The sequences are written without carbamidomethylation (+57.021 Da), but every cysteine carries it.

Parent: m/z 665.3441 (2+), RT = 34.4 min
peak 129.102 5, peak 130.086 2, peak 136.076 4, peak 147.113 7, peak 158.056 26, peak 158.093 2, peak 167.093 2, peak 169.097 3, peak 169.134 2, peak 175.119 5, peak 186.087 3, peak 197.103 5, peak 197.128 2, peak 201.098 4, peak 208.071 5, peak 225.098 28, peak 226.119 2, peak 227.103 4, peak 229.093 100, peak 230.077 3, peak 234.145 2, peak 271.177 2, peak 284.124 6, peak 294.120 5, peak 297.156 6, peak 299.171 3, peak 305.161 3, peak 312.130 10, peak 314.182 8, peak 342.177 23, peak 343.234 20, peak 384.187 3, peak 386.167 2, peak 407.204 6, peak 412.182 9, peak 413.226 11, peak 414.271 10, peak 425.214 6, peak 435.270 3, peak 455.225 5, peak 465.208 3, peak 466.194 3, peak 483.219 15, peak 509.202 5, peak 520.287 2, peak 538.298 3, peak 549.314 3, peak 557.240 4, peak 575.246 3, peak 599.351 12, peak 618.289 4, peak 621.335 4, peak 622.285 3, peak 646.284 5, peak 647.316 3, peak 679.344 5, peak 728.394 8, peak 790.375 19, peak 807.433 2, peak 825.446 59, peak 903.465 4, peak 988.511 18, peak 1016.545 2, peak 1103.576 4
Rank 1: (carb)-NALYPEGQAPVK (confidence 99%)
Mods: carbamylation on the N-terminus
Elemental formula: C59H92N16O19
Explained intensity: 68%
Bond coverage: 9 of 11
Organism: Homo sapiens
Measured neutral mass: 1328.674 Da
Order not shown by the fragments: G7-Q8, P10-V11
Ion assignments: 229.093 [b2], 825.446 [y8], 158.056 [b1], 342.177 [b3], 343.234 [y3], 988.511 [y9], 483.219 [internal PEGQA], 599.351 [y6], 413.226 [y8(2+)], 414.271 [y4], 412.182 [internal PEGQ], 314.182 [a3], 728.394 [y7], 147.113 [y1], 297.156 [internal QAP], 284.124 [internal PEG], 129.102 [y1-18], 136.076 [imm. Y], 201.098 [a2], 227.103 [internal PE], 169.097 [internal AP], 186.087 [internal GQ], 807.433 [y8-18], 169.134 [internal PV-28], 130.086 [y1-17], 197.128 [internal PV], 386.167 [internal EGQA], 158.093 [internal GQ-28]

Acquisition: The sample was obtained from Homo sapiens. Experimental condition: clinical group: histologically normal; time: adult; material: monocytes; extract: basic reversed-phase peptide fractionation; method: basic reversed-phase fractionation, LTQ Orbitrap Elite; fraction: 23. These are HCD spectra.